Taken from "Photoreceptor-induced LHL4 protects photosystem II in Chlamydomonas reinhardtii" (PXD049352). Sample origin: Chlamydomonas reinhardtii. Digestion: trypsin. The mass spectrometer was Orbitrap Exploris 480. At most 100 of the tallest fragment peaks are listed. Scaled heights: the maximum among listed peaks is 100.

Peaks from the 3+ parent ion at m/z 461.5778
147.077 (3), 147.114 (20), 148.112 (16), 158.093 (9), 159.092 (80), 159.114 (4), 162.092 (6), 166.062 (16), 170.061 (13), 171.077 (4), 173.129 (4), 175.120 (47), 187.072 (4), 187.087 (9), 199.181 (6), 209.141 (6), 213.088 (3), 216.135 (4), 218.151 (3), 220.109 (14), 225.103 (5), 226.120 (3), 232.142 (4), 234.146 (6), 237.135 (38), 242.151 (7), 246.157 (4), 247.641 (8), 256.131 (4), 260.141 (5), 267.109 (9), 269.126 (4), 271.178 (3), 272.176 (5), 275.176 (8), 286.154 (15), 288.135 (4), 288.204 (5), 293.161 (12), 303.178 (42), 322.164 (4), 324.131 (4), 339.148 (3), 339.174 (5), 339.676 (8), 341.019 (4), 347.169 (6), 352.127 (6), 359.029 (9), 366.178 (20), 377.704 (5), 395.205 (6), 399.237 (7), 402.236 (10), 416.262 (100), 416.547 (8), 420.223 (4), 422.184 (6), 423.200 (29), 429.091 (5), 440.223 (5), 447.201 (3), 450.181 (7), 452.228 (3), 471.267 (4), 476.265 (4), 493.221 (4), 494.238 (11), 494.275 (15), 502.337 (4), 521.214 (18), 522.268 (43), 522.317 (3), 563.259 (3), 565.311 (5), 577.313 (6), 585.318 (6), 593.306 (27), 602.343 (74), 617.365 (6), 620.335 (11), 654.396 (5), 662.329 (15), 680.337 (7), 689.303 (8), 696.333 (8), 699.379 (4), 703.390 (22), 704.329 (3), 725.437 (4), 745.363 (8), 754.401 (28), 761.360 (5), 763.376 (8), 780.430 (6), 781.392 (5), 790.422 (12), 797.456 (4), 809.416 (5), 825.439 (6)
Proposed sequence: VHEGVASTWLQR (0.99)
Modifications: none
Matched intensity: 60%
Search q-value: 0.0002
Taxon: Chlamydomonas reinhardtii
Measured neutral mass: 1381.712 Da
Order not shown by the fragments: V1-H2
Fragment ions:
- 175.120: y1
- 303.178: y2
- 416.262: y3
- 602.343: y4
- 703.390: y5
- 790.422: y6
- 237.135: b2
- 366.178: b3
- 423.200: b4
- 522.268: b5
- 593.306: b6
- 680.337: b7
- 781.392: b8
- 158.093: y1-NH3
- 286.154: y2-NH3
- 399.237: y3-NH3
- 585.318: y4-NH3
- 293.161: y4-NH3(2+)
- 662.329: b7-H2O
- 763.376: b8-H2O
- 209.141: a2
- 395.205: a4
- 494.275: a5
- 565.311: a6
- 187.072: internal EG
- 242.151: internal LQ
- 260.141: internal TW-CO
- 267.109: internal HE
- 288.135: internal TW
- 324.131: internal HEG
- 159.092: immonium W